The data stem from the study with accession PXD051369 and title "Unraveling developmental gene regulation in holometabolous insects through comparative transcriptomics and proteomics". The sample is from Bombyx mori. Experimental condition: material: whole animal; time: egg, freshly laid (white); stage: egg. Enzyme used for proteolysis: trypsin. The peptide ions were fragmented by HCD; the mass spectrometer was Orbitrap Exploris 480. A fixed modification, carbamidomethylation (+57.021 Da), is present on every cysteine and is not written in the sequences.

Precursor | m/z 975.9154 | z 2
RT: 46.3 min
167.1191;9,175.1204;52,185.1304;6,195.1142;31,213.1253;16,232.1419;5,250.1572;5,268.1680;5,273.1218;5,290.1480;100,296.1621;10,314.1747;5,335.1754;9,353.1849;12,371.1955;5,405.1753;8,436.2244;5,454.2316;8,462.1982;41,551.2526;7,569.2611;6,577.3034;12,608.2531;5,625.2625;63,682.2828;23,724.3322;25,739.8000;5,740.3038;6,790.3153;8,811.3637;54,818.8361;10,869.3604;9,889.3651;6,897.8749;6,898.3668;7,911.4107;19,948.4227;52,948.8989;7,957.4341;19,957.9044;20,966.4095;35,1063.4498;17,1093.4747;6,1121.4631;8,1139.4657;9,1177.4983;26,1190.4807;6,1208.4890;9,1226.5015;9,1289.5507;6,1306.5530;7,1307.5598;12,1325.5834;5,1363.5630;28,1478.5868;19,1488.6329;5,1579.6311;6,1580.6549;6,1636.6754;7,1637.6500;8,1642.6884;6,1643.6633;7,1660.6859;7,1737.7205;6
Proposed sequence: [Carbamyl]-LGTGTDGENDHSVYGDDR (confidence 0.85)
Formula: C77H115N25O35 | Precursor mass error: +9.0 ppm | Matched intensity: 62% | Backbone bonds with an ion: 17 of 17 | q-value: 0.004 | Order taken from the database: none
Fragment annotation: y1 at 175.1204, y2-NH3 at 273.1218, y2 at 290.1480, y3 at 405.1753, y4 at 462.1982, y5 at 625.2625, y12++ at 682.2828, y6 at 724.3322, y13++ at 739.8000, y13++ isotope at 740.3038, y14++ at 790.3153, y7 at 811.3637, y15++ at 818.8361, y16++ at 869.3604, y17-NH3++ at 889.3651, y17++ at 897.8749, y8 at 948.4227, y9 at 1063.4498, y10 at 1177.4983, y11 at 1306.5530, y12 at 1363.5630, y13 at 1478.5868, y14 at 1579.6311, y15 at 1636.6754, b16-H2O at 1643.6633, y16 at 1737.7205